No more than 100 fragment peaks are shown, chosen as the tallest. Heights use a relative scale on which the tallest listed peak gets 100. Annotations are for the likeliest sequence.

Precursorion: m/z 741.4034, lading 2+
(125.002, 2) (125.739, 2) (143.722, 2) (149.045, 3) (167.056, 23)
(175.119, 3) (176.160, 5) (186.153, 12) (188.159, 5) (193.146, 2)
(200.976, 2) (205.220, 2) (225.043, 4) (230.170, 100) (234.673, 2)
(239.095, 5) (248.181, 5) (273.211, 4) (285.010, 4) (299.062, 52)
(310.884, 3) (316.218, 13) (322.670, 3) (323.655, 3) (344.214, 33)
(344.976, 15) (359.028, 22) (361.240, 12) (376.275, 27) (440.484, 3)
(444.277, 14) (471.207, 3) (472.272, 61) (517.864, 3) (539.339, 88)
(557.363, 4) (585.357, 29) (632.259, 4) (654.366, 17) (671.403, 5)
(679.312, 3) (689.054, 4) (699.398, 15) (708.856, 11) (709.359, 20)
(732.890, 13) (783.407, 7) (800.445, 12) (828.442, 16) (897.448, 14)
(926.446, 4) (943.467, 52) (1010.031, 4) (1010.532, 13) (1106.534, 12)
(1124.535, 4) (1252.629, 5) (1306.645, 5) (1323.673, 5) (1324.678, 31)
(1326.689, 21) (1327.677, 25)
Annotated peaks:
mz,ion
230.17,cleaved tag
316.22,a1
344.21,b1
376.28,y1
444.28,a2
472.27,b2
539.34,y2
557.36,a3
585.36,b3
654.37,y3
671.40,a4
699.40,b4
732.89,precursor-NH3++
783.41,y4
800.45,a5
828.44,b5
897.45,y5
926.45,b6-NH3
943.47,b6
1010.53,y6
1106.53,b7
Best candidate: [TMT6plex]-NQLNEDYK[TMT6plex]
Chance of being right: 0.99
Alternatives: none
Molecular formula: C59[13C]8H106N14[15N]2O21 | Precursor mass error: -0.3 ppm | Matched intensity: 61% | Protein's organism: Homo sapiens | Order taken from the database: none

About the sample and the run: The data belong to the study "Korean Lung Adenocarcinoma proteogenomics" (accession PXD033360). Taxon: Homo sapiens. Sample details: material: lung tissue; clinical group: never-smoker lung adenocarcinoma without EGFR or ALK alteration; extract: tryptic peptides, high-pH reversed-phase fraction, global proteome; fraction: 3. The proteins had been digested by trypsin. MS2 spectra: HCD, acquired on Q Exactive.